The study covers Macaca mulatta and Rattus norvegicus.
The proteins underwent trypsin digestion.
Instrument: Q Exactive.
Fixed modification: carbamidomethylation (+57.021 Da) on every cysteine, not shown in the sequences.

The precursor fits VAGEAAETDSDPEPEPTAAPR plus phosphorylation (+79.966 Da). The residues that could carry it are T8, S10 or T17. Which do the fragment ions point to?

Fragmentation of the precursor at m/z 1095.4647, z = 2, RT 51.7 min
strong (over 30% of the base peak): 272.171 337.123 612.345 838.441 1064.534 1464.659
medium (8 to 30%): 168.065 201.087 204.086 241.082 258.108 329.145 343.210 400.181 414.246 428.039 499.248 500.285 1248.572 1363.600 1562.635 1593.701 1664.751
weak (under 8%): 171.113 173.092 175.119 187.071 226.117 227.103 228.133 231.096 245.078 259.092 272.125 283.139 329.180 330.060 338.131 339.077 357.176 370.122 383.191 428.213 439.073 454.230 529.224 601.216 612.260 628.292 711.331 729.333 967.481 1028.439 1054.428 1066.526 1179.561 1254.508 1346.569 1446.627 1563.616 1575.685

Judged by b8 at 729.333 and y12 at 1346.569, the fit is to S10 and not to T8. The signal assigned to y6 at 612.345, y8 at 838.441 and y10 at 1064.534 is compatible with S10 and not with T17. The position is S10, as in VAGEAAETDS[Phospho]DPEPEPTAAPR.

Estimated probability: 99%
Peak annotations: 1064.534 = y10; 612.345 = y6; 838.441 = y8; 272.171 = y2; 1464.659 = y14-H3PO4; 258.108 = int. AGE; 329.145 = int. AGEA; 343.210 = y3; 1363.600 = y13-H3PO4; 1593.701 = y15-H3PO4; 1562.635 = y14; 1248.572 = y12-H3PO4; 201.087 = int. EA; 414.246 = y4; 499.248 = b6; 628.292 = b7; 175.119 = y1; 711.331 = b8-H2O; 428.213 = b5; 1254.508 = b13-H3PO4; 357.176 = b4; 187.071 = int. GE; 1346.569 = y12; 228.133 = b3; 231.096 = int. ET; 227.103 = int. PE; 1179.561 = y11; 329.180 = a4; 967.481 = y9; 272.125 = int. EAA; 171.113 = b2; 729.333 = b8; 173.092 = int. TA